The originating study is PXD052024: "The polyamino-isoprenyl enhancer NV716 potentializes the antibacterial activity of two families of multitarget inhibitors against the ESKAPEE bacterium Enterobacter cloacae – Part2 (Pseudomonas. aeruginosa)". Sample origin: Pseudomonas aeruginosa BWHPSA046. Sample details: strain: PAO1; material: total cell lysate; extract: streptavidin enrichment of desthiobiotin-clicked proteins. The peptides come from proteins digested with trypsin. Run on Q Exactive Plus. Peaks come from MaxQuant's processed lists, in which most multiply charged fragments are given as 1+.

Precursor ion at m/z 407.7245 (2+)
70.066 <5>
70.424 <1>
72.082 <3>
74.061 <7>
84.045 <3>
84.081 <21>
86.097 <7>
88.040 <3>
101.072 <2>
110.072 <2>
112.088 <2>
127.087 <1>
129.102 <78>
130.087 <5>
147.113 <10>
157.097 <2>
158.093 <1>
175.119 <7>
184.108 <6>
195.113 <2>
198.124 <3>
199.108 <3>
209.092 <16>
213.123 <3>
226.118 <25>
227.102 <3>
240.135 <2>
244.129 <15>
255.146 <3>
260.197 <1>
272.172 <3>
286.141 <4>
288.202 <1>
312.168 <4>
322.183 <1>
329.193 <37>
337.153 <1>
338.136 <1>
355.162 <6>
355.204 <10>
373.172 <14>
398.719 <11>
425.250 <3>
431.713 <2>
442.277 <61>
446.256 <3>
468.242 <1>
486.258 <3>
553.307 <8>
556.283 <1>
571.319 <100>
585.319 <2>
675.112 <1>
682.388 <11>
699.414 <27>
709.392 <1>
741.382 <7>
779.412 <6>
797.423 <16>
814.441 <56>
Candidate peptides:
  DKELGPR, probability 0.99
Mods: none
Mass error: -0.0 ppm
Matched intensity: 68%
Bond coverage: 6 of 6
Source protein: Pyruvate dehydrogenase E1 component (aceE, Q59637)
Location: 502-508
Organism: Pseudomonas aeruginosa
Neutral mass: 813.434 Da
Order not fixed by the main ion series: none
Fragment annotation: y1 = 175.119, y2 = 272.172, y3 = 329.193, y4 = 442.277, y5 = 571.319, y6 = 699.414, b2 = 244.129, b3 = 373.172, b4 = 486.258, y1-17 = 158.093, y2-17 = 255.146, y3-17 = 312.168, y4-17 = 425.250, y5-18 = 553.307, y6-17 = 682.388, b2-18 = 226.118, b2-17 = 227.102, b3-18 = 355.162, b4-18 = 468.242, a1 = 88.040, precursor-18(2+) = 398.719, precursor = 814.441, immonium P = 70.066, immonium E-18 = 84.045, immonium K-17 = 84.081, immonium L/I = 86.097, immonium R-17 = 112.088